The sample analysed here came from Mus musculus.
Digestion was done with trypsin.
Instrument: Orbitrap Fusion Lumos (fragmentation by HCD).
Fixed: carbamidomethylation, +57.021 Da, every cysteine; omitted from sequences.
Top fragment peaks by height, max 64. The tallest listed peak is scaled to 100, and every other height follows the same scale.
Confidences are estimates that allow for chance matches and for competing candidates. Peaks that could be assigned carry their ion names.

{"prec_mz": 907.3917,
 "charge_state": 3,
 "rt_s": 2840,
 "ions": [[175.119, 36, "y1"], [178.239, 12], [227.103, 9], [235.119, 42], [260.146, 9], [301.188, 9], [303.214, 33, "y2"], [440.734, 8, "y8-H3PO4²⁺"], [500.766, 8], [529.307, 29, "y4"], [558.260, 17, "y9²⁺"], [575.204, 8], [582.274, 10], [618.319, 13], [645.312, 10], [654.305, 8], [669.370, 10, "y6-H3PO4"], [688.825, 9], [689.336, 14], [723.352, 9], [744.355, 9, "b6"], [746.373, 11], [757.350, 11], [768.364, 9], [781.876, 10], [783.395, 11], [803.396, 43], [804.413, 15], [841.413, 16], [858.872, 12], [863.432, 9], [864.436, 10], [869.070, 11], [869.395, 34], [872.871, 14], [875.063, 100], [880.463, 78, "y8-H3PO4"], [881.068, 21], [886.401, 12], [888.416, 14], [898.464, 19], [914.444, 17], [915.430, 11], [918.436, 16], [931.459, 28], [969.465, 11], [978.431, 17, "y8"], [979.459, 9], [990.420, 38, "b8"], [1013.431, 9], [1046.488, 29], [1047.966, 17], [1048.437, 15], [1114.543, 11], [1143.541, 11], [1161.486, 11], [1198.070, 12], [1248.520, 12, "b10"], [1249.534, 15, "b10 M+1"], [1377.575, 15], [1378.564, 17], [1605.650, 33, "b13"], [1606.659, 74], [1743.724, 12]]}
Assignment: [Acetyl]-SSLREEMDEEELDHPNAS[Phospho]PEKR (fairly high)
Mods: acetylation on the N-terminus and phosphorylation on S18; Elemental formula: C107H171N32O47PS; Precursor mass error: +3.7 ppm; Explained intensity: 28%; Protein match: Isoform 2 of Putative pre-mRNA-splicing factor ATP-dependent RNA helicase DHX32 (Dhx32, Q8BZS9-2); Protein's organism: Mus musculus; Observed mass: 2719.153 Da; Stretches of unproven order: S1-E6, M7-D8, E11-D13, P15-S18, P19-E20